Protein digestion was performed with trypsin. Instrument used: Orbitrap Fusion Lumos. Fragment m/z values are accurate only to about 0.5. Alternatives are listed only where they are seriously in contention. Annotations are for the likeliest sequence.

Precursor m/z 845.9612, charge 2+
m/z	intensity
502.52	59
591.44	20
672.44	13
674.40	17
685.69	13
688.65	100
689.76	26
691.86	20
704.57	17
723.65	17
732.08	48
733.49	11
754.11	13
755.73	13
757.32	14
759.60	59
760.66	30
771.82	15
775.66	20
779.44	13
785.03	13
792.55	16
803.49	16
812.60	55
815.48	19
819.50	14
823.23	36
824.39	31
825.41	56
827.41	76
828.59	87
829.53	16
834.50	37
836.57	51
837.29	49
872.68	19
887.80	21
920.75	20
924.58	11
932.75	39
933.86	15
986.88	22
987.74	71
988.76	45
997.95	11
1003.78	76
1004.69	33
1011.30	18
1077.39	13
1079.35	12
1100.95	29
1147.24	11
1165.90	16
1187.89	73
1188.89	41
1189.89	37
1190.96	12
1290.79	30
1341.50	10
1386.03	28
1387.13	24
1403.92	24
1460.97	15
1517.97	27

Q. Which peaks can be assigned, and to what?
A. 502.52 -> y4, 688.65 -> y5, 759.60 -> y6, 872.68 -> y7, 987.74 -> y8, 1100.95 -> y9, 1187.89 -> y10, 732.08 -> y12++, 591.44 -> b5, 704.57 -> b6, 819.50 -> b7, 932.75 -> b8, 1003.78 -> b9, 1290.79 -> b11, 1403.92 -> b12, 1386.03 -> b12-H2O, 837.29 -> precursor-H2O++, 689.76 -> y5 isotope, 760.66 -> y6 isotope, 933.86 -> b8 isotope, 988.76 -> y8 isotope, 1004.69 -> b9 isotope, 1188.89 -> y10 isotope, 1387.13 -> b12-H2O isotope

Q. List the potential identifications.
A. DIFQSLDLAWTLLR - 0.99

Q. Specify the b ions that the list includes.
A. b5, b6, b7, b8, b9, b11 and b12.

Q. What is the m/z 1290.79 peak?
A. Peak at m/z 1290.79, assigned b11: the first 11 residues (DIFQSLDLAWT), charge 1+.

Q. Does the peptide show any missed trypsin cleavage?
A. No, none.